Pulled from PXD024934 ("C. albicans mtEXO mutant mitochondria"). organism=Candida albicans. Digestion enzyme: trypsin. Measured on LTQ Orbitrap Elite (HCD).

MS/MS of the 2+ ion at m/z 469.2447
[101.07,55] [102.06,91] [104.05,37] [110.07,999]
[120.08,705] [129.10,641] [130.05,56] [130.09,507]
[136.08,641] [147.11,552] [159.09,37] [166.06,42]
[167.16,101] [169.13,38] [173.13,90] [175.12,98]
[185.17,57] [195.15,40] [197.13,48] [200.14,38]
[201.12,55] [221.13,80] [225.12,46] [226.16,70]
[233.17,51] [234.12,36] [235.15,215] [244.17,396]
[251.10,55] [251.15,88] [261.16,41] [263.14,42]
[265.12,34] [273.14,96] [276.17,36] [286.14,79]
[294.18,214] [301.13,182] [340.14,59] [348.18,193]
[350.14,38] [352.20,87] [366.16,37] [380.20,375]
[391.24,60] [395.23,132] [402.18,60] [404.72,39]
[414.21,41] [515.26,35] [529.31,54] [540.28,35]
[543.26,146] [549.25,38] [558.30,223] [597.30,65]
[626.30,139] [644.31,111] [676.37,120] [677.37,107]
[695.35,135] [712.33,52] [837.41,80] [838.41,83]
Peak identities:
m/z 147.11: y1
m/z 294.18: y2
m/z 395.23: y3
m/z 558.30: y4
m/z 695.35: y5
m/z 348.18: y5++
m/z 404.72: y6++
m/z 130.05: b1
m/z 380.20: b3
m/z 543.26: b4
m/z 644.31: b5
m/z 129.10: y1-H2O
m/z 130.09: y1-NH3
m/z 276.17: y2-H2O
m/z 540.28: y4-H2O
m/z 225.12: b2-H2O
m/z 626.30: b5-H2O
m/z 102.06: a1
m/z 352.20: a3
m/z 515.26: a4
m/z 251.15: internal LH
m/z 265.12: internal YT
m/z 273.14: internal HY-CO
m/z 301.13: internal HY
m/z 402.18: internal HYT
m/z 414.21: internal LHY
m/z 549.25: internal HYTF
m/z 110.07: imm H
m/z 120.08: imm F
m/z 136.08: imm Y
Possible peptides:
1. [Acetyl]-SLHYTFK, 99%
Theoretical neutral mass: 936.4705 Da | Mass error: +4.6 ppm | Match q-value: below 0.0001 | Source protein: Mdg1p (MDG1, A0A1D8PFV7) | Neutral mass: 936.475 Da